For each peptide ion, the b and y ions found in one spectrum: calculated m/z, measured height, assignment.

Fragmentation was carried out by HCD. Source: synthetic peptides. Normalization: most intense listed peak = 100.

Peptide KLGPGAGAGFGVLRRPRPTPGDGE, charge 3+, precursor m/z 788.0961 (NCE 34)
148.060/6.8 <y1>
205.082/2.2 <y2>
242.186/41.1 <b2>
299.208/31.5 <b3>
474.183/23.3 <y5>
524.319/5.9 <b6>
619.323/2.0 <y11++>
641.375/1.6 <b14++>
652.378/2.2 <b8>
672.284/4.0 <y7>
719.425/4.5 <b15++>
753.910/4.4 <y14++>
827.445/3.7 <y15++>
855.955/13.6 <y16++>
856.468/8.2 <b10>
891.474/7.1 <y17++>
913.489/2.1 <b11>
919.985/33.3 <y18++>
925.437/14.9 <y9>
955.503/12.1 <y19++>
984.014/27.0 <y20++>
1012.557/3.1 <b12>
1032.540/40.7 <y21++>
1061.051/100.0 <y22++>
1081.538/2.7 <y10>
1117.593/38.8 <y23++>

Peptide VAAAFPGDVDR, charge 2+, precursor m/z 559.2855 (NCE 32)
171.113/34.6 <b2>
175.119/12.1 <y1>
242.150/33.1 <b3>
290.146/5.4 <y2>
313.187/16.3 <b4>
329.661/17.5 <y6++>
389.214/17.6 <y3>
403.196/8.2 <y7++>
460.255/2.5 <b5>
504.241/1.9 <y4>
561.263/7.0 <y5>
614.330/1.6 <b7>
658.315/100.0 <y6>
805.384/27.8 <y7>
876.421/16.6 <y8>
947.458/24.9 <y9>
1018.495/5.4 <y10>

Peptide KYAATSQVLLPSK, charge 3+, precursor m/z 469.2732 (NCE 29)
147.113/5.9 <y1>
166.102/0.5 <y3++>
222.644/1.1 <y4++>
234.145/7.4 <y2>
268.147/1.2 <b5++>
279.186/1.9 <y5++>
292.166/0.9 <b2>
311.663/1.5 <b6++>
328.721/2.6 <y6++>
331.198/100.0 <y3>
363.203/3.5 <b3>
375.693/2.7 <b7++>
392.750/0.9 <y7++>
425.227/2.7 <b8++>
434.240/10.2 <b4>
436.266/0.5 <y8++>
444.282/37.6 <y4>
481.769/0.4 <b9++>
535.287/14.5 <b5>
538.311/0.4 <b10++>
557.366/49.8 <y5>
622.320/8.9 <b6>
639.359/7.1 <y12++>
656.434/27.8 <y6>
750.378/29.1 <b7>
784.493/2.7 <y7>
849.446/10.3 <b8>
871.525/0.5 <y8>
962.531/2.6 <b9>

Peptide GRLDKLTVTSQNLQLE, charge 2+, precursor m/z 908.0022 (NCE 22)
148.060/2.6 <y1>
214.130/1.2 <b2>
261.145/5.6 <y2>
389.203/11.8 <y3>
442.241/10.9 <b4>
502.287/4.4 <y4>
570.336/4.9 <b5>
616.330/4.1 <y5>
657.362/6.2 <b12++>
683.420/10.2 <b6>
713.904/19.9 <b13++>
744.389/4.1 <y6>
777.934/90.7 <b14++>
784.468/8.0 <b7>
831.421/5.6 <y7>
834.476/100.0 <b15++>
883.536/25.4 <b8>
932.468/13.9 <y8>
984.584/10.0 <b9>
1031.537/3.7 <y9>
1071.616/3.4 <b10>
1132.584/3.0 <y10>
1199.674/5.0 <b11>
1313.717/5.3 <b12>
1373.763/3.1 <y12>
1426.801/9.6 <b13>
1554.860/1.5 <b14>

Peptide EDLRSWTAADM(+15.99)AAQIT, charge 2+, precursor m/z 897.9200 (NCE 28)
120.066/15.1 <y1>
233.150/34.0 <y2>
245.077/4.5 <b2>
358.161/2.5 <b3>
361.208/19.7 <y3>
432.245/3.5 <y4>
480.233/3.6 <b8++>
514.262/19.5 <b4>
515.751/4.2 <b9++>
573.265/47.5 <b10++>
601.294/9.9 <b5>
646.782/100.0 <b11++>
682.301/92.6 <b12++>
717.820/46.2 <b13++>
781.849/34.7 <b14++>
787.373/34.0 <b6>
838.391/40.9 <b15++>
888.421/40.9 <b7>
907.419/2.9 <y9>
959.458/53.9 <b8>
1030.495/60.0 <b9>
1145.522/47.0 <b10>
1292.558/28.1 <b11>
1363.595/24.8 <b12>
1434.632/69.3 <b13>
1562.690/33.2 <b14>